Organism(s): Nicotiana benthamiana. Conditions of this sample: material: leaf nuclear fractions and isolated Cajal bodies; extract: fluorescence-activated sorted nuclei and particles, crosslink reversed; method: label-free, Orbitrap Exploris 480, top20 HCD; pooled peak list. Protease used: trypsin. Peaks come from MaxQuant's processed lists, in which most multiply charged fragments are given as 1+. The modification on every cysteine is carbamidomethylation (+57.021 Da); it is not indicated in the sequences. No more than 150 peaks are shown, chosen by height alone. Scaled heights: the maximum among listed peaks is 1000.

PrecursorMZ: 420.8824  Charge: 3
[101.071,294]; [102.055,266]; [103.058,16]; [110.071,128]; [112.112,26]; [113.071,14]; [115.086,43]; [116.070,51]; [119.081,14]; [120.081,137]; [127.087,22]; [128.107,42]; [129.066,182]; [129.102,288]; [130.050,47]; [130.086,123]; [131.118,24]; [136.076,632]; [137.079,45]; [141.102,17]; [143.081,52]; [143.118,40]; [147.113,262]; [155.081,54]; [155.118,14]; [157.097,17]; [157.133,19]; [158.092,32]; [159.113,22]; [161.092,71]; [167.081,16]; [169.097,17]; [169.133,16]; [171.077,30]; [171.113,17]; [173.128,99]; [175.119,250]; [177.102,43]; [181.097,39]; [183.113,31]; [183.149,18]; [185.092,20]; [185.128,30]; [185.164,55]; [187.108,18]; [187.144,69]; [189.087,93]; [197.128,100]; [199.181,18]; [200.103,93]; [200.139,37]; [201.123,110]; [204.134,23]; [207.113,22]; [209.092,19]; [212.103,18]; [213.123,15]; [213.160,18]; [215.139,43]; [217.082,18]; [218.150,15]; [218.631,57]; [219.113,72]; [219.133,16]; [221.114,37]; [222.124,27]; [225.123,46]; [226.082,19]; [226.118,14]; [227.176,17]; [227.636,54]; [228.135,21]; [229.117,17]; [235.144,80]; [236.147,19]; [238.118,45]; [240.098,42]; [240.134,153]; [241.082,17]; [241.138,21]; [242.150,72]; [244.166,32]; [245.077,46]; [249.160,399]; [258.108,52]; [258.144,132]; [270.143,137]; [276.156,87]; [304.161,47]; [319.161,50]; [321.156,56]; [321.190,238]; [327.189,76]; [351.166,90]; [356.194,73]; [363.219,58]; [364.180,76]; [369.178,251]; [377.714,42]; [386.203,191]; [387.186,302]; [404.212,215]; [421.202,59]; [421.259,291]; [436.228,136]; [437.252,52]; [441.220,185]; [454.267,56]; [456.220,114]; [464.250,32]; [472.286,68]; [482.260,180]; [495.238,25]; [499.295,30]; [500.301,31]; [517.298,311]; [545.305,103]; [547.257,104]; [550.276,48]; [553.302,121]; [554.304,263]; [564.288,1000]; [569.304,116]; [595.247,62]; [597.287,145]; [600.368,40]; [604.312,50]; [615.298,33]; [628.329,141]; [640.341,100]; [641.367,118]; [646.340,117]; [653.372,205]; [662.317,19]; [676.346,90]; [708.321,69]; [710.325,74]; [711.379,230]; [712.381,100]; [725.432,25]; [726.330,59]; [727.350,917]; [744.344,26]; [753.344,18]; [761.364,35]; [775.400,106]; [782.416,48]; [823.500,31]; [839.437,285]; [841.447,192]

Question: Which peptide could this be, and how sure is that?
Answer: EKELDELQEK
How sure: confident
Close rivals: nothing close

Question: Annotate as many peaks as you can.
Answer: y(4) (517.298), b(3) (387.186), imm. Q (101.071), y(1)-H2O (129.102), a(1) (102.055), y(1) (147.113), b(3)-H2O (369.178), y(3) (404.212), y(3)-H2O (386.203), b(4)-H2O (482.260), b(2)-H2O (240.134), b(5)-H2O (597.287), y(5)-H2O (628.329), b(2) (258.144), y(1)-NH3 (130.086), y(5) (646.340), y(2) (276.156), b(6)-H2O (726.330), y(6) (761.364), b(5) (615.298), b(6) (744.344), b(2)-H2O iso1 (241.138), b(3)-H2O++ (185.092), a(1) iso1 (103.058)

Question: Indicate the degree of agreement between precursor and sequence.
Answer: Calculated m/z: 420.8821; error: +0.7 ppm.

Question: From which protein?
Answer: Nuclear matrix constituent protein 1-like protein isoform X1 (LOC104233303, A0A1U7X2D8, Nicotiana sylvestris), residues 324 to 333 (shared; other genes: 2).